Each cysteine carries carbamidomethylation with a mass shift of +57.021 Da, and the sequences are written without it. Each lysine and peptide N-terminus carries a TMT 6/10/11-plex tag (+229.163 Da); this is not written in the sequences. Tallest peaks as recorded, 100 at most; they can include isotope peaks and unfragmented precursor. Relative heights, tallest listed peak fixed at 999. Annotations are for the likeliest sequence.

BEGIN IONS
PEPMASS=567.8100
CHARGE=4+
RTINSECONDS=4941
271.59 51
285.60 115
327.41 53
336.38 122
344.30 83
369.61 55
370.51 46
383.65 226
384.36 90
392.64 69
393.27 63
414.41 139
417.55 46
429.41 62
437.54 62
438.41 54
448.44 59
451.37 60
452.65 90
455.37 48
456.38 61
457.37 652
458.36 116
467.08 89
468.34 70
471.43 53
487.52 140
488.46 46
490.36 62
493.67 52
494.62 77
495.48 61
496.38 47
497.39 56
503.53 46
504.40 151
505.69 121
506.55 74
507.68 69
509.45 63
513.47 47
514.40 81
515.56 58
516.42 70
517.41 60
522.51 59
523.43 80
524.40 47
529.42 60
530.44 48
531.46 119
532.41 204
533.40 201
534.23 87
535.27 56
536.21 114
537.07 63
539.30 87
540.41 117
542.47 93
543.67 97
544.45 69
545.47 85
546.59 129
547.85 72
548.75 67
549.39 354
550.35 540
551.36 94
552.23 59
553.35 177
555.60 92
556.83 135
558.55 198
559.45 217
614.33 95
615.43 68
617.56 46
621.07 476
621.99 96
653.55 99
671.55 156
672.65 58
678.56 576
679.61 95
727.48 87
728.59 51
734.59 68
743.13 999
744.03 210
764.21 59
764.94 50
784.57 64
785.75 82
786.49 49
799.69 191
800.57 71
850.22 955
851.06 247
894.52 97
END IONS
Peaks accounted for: 743.13 -> y12++; 850.22 -> y14++; 457.37 -> b2+; 678.56 -> y11++; 621.07 -> y10++; 799.69 -> y13++; 553.35 -> b3-NH3+; 671.55 -> b4+; 458.36 -> b2+ 13C; 542.47 -> a3+; 344.30 -> b1+; 784.57 -> b5+; 672.65 -> b4+ 13C
Ranked matches:
- NIITIEDPIEFVHQSQR, fairly confident
Calculated monoisotopic mass: 2267.2113 Da; Precursor mass error: -0.2 ppm; Bonds covered: 7 of 16

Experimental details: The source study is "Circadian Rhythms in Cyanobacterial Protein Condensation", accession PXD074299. Sample organism: Synechococcus elongatus PCC 7942 = FACHB-805. Experimental condition: strain: PCC 7942; time: dawn; extract: insoluble pellet fraction. The proteins were cleaved with trypsin. Fragmentation: CID; instrument: Orbitrap Fusion Lumos. Fragment m/z values are accurate only to about 0.5.